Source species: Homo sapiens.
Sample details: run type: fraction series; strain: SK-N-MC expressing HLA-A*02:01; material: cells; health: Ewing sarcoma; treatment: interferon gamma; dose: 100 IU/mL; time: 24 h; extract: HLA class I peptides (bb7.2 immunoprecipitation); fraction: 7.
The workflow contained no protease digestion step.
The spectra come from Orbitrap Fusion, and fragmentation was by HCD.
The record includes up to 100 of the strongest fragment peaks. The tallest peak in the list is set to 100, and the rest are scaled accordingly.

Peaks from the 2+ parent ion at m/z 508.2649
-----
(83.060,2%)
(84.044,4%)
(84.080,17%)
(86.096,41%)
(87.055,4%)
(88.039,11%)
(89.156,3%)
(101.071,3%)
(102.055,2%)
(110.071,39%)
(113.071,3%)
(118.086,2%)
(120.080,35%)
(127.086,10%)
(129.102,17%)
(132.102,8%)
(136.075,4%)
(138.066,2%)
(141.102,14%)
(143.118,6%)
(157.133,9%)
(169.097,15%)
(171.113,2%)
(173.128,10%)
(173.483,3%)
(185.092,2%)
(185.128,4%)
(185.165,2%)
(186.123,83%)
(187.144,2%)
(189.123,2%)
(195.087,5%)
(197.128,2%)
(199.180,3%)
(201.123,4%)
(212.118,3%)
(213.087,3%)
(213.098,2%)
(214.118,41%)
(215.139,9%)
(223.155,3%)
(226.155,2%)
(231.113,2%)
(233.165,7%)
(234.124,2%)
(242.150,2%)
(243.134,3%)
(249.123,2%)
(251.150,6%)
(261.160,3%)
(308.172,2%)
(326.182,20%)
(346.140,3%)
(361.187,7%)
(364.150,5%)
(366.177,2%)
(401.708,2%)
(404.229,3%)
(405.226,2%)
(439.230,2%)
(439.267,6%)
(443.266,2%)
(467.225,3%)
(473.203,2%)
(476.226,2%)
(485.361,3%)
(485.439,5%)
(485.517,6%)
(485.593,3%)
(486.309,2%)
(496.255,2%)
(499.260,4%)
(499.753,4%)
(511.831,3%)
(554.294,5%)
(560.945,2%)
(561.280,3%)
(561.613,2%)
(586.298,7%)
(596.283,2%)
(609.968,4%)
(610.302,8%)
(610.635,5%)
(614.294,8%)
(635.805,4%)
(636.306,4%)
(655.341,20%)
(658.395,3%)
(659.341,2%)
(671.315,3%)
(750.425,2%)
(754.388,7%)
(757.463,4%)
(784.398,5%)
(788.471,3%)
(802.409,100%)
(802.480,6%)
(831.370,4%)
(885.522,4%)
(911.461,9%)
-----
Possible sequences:
  NVFTDLHGI (confidence 99%)
Formula: C46H70N12O14 | Theoretical neutral mass: 1014.5134 Da | Precursor mass error: +1.8 ppm | Share of listed intensity explained: 60% | Bond coverage: 7 of 8 | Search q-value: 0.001 | Order taken from the database: N1-V2
Labelled peaks: 86.096 is Imm-L/I; 87.055 is a1; 88.039 is Imm-D; 110.071 is Imm-H; 120.080 is Imm-F; 132.102 is y1; 171.113 is y2-18; 186.123 is a2; 189.123 is y2; 195.087 is internal-HG; 214.118 is b2; 223.155 is internal-LH-28; 231.113 is internal-FT-18; 249.123 is internal-FT; 251.150 is internal-LH; 308.172 is y3-18; 326.182 is y3; 346.140 is internal-FTD-18; 361.187 is b3; 364.150 is internal-FTD; 366.177 is internal-DLH; 401.708 is y7^2+; 439.267 is y4; 467.225 is internal-TDLH; 499.260 is p-18^2+; 499.753 is p-17^2+; 554.294 is y5; 655.341 is y6; 784.398 is y7-18; 802.409 is y7